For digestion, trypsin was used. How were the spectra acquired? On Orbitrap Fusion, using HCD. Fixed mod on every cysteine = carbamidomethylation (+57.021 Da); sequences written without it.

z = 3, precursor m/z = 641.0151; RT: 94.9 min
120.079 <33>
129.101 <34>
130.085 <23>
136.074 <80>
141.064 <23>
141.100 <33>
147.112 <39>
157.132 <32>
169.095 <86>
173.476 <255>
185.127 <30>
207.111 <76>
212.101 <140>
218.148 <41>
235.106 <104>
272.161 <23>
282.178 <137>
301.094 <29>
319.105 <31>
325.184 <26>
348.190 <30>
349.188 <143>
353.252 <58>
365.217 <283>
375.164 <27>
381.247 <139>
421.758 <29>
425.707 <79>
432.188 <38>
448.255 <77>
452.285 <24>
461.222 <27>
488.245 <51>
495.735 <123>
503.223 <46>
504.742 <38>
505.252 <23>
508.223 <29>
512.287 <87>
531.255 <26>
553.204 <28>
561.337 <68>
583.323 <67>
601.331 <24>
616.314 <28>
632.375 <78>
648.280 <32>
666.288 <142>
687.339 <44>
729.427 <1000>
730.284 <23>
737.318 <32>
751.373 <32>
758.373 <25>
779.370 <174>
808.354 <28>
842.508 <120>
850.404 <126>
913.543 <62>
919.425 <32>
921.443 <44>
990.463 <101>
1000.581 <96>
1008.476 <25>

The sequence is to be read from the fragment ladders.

Precursor: m/z 641.0151; charge: 3+; neutral mass: 1920.023 Da.

y series | from C-terminus | start H2O + H+ (19.018):
y1 147.112: +128.094 = K
y2 218.148: +71.036 = A
y3 349.188: +131.040 = M
y4 448.255: +99.067 = V
y5 561.337: +113.082 = L/I
y6 632.375: +71.038 = A
y7 729.427: +97.052 = P
y8 842.508: +113.081 = L/I
y9 913.543: +71.035 = A
y10 1000.581: +87.038 = S
Last y ion to MH+: 920.45 = a gap, not read here

The b series goes from the N-terminus, and its starting value is a proton (1.007):
b2 235.106: +234.099 = perhaps A + Y, or F + S, or H + P (order unknown)
b3 348.190: +113.084 = L/I
b4 508.223: +160.033 = C(+57.02)
b6 666.288: +158.065 = perhaps A + S, or G + T (order unknown)
b7 779.370: +113.082 = L/I
b8 850.404: +71.034 = A
b9 921.443: +71.039 = A
b10 1008.476: +87.033 = S

Result: [234.099 Da]LC[158.065 Da]LAASALPALVMAK, incomplete where a mass is shown. I and L are not distinguished.

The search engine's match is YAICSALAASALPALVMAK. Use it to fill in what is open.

YA accounts for the 234.099 gap (calc. 234.100).
SA accounts for the 158.065 gap (calc. 158.069).
Total: 1920.021 Da calculated, 1920.023 Da from the precursor.

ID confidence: confident
Peak annotations: 129.101 [y_1-H2O], 130.085 [y_1-NH3], 136.074 [imm Y], 141.100 [internal PA-CO], 147.112 [y_1], 157.132 [internal AI-CO], 169.095 [internal PA], 185.127 [internal AI], 207.111 [a_2], 218.148 [y_2], 235.106 [b_2], 272.161 [internal SAL], 282.178 [internal ALP], 301.094 [internal CSA-H2O], 319.105 [internal CSA], 348.190 [b_3], 349.188 [y_3], 365.217 [y_7(2+)], 381.247 [internal PALV], 421.758 [y_8(2+)], 432.188 [internal AICS], 448.255 [y_4], 508.223 [b_4], 512.287 [internal PALVM], 561.337 [y_5], 583.323 [internal PALVMA], 632.375 [y_6], 648.280 [b_6-H2O], 666.288 [b_6], 729.427 [y_7], 751.373 [a_7], 779.370 [b_7], 842.508 [y_8], 850.404 [b_8], 913.543 [y_9], 921.443 [b_9], 990.463 [b_10-H2O], 1000.581 [y_10], 1008.476 [b_10]